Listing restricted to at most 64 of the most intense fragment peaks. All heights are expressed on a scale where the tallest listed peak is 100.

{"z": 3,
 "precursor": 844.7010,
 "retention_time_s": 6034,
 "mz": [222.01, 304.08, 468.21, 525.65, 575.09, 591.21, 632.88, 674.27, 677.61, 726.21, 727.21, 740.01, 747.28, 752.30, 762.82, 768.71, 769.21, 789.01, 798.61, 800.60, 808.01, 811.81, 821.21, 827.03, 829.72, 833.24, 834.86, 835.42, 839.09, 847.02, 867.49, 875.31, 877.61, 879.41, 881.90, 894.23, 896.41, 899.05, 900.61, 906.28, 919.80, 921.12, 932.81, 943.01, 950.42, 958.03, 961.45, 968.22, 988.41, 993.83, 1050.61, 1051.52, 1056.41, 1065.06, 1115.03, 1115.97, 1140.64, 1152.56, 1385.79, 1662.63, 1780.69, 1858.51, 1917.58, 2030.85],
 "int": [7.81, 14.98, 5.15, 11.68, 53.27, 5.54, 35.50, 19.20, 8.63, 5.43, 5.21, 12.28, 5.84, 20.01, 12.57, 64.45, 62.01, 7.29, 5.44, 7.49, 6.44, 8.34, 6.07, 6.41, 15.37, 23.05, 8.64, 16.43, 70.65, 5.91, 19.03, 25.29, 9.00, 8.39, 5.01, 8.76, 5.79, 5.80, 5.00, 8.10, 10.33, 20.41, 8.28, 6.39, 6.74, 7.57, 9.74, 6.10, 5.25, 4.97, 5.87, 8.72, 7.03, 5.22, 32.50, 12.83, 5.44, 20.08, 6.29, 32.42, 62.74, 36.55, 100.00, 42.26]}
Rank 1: VESWIHDTNADDVNFDKLEER
ID confidence: near certain
Modifications: none; Molecular formula: C109H162N30O40; Calculated mass: 2531.1565 Da; Error: -29.7 ppm; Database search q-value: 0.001; Species: Desulfobacula toluolica; Observed mass: 2531.081 Da
Interpreted peaks:
304.08 → y2
525.65 → y8++
575.09 → y9++
632.88 → y10++
674.27 → y5
677.61 → y17+++
726.21 → y12++
740.01 → y18+++
752.30 → b6
762.82 → y19-H2O+++
768.71 → y19+++
811.81 → y20+++
833.24 → y14++
867.49 → b7
881.90 → y15-H2O++
921.12 → b16-H2O++ or b16-NH3++
968.22 → b8
993.83 → b17++
1115.03 → b19++
1152.56 → y19++
1780.69 → y15
1858.51 → b16
1917.58 → y16
2030.85 → y17

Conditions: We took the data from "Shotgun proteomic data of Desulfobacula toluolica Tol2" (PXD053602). The sample under study is from Desulfobacula toluolica Tol2. Experimental condition: strain: Tol2; material: cells. Proteins were proteolysed with trypsin. Data were collected on Bruker Daltonics amaZon series. MS2 resolution: low (0.5 m/z tolerance).